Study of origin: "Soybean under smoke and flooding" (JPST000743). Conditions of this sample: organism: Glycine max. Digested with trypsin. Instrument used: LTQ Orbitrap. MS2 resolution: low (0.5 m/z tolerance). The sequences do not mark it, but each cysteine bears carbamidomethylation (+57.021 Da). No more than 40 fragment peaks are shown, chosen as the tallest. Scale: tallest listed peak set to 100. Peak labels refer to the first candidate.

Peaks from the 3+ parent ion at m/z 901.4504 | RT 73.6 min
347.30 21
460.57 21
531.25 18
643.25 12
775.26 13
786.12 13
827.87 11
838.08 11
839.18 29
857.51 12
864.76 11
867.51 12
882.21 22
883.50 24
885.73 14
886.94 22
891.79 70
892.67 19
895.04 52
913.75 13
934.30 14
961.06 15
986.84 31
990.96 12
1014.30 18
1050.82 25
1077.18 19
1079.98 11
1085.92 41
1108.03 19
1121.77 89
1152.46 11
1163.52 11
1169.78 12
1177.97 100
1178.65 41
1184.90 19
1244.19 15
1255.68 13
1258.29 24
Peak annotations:
347.30,y3
460.57,y4
531.25,y5
990.96,y20²⁺
986.84,b19²⁺
1178.65,b24²⁺
913.75,b18-H2O²⁺
1169.78,b24-H2O²⁺
1255.68,b26-H2O²⁺
Best match: SVFPSGFLFGIGSAAYQ[Deamidated]IEGAAAIDGR, 70%; or SVFPSGFLFGIGSAAYQIEGAAAIDGR isolated at M+1, 10%; or something else, 20%
Deamidation and a 13C precursor both add about 1 Da.